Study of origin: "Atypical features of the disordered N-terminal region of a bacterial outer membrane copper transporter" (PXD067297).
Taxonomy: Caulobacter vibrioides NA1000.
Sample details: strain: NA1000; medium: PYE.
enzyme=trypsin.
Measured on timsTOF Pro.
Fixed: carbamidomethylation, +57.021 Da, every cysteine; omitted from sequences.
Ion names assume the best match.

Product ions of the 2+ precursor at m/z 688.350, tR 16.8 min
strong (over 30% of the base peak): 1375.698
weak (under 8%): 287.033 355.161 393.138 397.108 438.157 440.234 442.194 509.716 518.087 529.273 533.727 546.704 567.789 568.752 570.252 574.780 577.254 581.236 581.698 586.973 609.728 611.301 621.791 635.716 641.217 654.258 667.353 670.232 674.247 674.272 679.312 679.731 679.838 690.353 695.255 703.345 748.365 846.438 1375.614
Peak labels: 1375.698 -> precursor; 679.838 -> precursor-17^2+; 748.365 -> y6; 529.273 -> b4
Sequence: RKDEVPAEEFR, 0.60
Precursor neutral mass: 1374.685 Da